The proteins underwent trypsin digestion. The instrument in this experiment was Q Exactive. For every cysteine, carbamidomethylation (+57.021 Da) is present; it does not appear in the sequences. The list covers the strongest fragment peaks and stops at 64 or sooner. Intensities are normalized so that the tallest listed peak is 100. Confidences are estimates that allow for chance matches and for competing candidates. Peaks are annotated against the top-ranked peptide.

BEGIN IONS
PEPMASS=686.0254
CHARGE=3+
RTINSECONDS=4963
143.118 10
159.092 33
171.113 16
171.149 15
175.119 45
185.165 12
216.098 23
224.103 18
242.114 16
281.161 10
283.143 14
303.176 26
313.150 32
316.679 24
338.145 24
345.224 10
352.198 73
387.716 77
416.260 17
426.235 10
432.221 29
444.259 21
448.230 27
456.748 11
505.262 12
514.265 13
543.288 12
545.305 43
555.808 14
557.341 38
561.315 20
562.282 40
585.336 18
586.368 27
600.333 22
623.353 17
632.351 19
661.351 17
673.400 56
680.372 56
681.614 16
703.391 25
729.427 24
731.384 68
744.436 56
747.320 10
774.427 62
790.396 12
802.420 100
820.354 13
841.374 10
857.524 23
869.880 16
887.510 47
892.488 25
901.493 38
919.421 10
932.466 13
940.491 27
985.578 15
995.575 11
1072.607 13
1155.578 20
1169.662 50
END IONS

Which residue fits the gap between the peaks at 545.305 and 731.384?
Measured gap 186.079 versus residue mass 186.079: a match to tryptophan (W).

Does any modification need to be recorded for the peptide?
The answer is no.

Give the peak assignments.
y1+ +R at 175.119; y3+ +GA at 303.176; y4+ +E at 432.221; y5+ +L at 545.305; y6+ +W at 731.384; y7+ +A at 802.420; y8+ +V at 901.493; b7+ at 623.353; b8+ +G at 680.372; b10+ +PY at 940.491; b12+ +SQ at 1155.578; W immonium at 159.092

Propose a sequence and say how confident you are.
VPGALGQGPYSQVAWLEGAR
Chance of being right: 99%

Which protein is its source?
WD domain G-beta repeat protein (MXAN_1658, Q1DBR3), residues 323 to 342.